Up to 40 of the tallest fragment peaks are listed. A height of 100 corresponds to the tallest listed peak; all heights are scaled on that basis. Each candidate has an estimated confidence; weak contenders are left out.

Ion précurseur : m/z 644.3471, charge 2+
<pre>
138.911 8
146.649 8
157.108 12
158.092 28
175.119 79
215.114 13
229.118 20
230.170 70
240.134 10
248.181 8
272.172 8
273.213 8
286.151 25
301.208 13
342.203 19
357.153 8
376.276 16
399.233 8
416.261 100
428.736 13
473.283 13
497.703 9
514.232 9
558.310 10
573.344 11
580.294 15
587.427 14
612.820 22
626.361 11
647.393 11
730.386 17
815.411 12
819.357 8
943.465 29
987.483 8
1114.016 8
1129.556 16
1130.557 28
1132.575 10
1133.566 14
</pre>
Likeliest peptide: (tmt)-AAGEAGEAGVAR
Confidence: good, 90%
Calculated mass: 1286.6782 Da | Bonds covered: 5 of 11 | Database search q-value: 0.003 | Source protein: Splicing factor ESS-2 homolog (Ess2, O70279) | Taxon: Mus musculus | Precursor neutral mass: 1286.680 Da | Order not fixed by the main ion series: A2-E4, A5-E7, A8-G9, V10-A11
Interpreted peaks: {"y1-H2O": 157.11, "y1-NH3": 158.09, "y1": 175.12, "whole tag": 230.17, "a1": 273.21, "b1": 301.21, "y5": 473.28, "b4": 558.31, "y8": 730.39, "b7": 815.41, "b9": 943.47, "y11": 987.48}

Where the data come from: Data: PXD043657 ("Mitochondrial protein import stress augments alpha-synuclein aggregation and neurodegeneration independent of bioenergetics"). Sample organism: Mus musculus. Experimental condition: material: spinal cord, Triton X-100 insoluble fraction; extract: 0.5% Triton X-100 insoluble fraction. Proteolytic enzyme: trypsin. Spectrometer: Orbitrap Fusion Lumos.